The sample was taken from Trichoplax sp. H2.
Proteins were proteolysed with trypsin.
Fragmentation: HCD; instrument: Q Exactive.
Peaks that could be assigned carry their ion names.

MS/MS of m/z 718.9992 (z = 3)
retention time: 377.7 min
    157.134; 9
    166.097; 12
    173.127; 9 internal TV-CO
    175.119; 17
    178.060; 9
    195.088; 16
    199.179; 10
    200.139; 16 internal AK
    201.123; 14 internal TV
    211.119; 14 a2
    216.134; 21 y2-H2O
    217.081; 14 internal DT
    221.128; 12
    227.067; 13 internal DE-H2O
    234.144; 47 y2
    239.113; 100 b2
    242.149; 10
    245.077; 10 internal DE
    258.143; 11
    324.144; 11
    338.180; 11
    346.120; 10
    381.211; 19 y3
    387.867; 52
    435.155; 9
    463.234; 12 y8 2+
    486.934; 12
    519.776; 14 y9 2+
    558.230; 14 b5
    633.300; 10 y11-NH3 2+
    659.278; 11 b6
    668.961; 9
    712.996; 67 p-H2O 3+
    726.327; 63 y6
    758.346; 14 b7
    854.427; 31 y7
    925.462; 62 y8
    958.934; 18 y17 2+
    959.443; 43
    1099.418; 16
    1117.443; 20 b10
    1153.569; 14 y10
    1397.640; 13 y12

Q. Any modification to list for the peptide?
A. Nope.

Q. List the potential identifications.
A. {"HTFGDTVDEDIAKSEEFSK": "99%"}

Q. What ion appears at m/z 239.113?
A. Peak at m/z 239.113, assigned b2: the first 2 residues (HT), charge 1+.